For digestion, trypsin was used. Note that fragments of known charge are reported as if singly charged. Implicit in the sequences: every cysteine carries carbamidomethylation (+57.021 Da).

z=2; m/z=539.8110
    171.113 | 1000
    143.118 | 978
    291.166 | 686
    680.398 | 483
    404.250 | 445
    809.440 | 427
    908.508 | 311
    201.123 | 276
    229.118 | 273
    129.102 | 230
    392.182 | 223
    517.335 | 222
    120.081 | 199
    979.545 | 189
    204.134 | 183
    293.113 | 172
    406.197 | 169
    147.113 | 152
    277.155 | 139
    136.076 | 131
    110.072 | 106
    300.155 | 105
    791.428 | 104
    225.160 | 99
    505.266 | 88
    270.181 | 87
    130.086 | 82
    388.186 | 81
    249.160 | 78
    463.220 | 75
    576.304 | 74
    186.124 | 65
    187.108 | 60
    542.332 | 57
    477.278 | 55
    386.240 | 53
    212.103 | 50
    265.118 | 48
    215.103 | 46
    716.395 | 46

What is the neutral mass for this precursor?
Subtract 1.00728 from the m/z and multiply the result by 2: 1077.607 Da.

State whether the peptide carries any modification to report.
The answer is no.

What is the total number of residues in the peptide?
10 residues in total.

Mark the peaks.
147.113 (y1); 204.134 (y2); 291.166 (y3); 404.250 (y4); 517.335 (y5); 680.398 (y6); 809.440 (y7); 908.508 (y8); 979.545 (y9); 171.113 (b2); 270.181 (b3); 129.102 (y1-H2O); 130.086 (y1-NH3); 186.124 (y2-H2O); 187.108 (y2-NH3); 386.240 (y4-H2O); 791.428 (y7-H2O); 143.118 (a2); 201.123 (internal LS); 229.118 (internal VE); 249.160 (internal YL-CO); 265.118 (internal EY-CO); 277.155 (internal YL); 293.113 (internal EY); 300.155 (internal AVE); 388.186 (internal EYL-H2O); 392.182 (internal VEY); 406.197 (internal EYL); 463.220 (internal AVEY); 505.266 (internal VEYL); 136.076 (imm Y)

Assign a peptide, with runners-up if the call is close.
1. VAVEYLLSGK (prob. 99%)

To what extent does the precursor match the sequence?
With a calculated m/z of 539.8108, the error comes to +0.4 ppm.

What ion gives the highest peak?
m/z 171.113 is b2: the first 2 residues (VA), charge 1+.

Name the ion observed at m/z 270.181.
That's b3 at m/z 270.181, in other words the first 3 residues (VAV), charge 1+.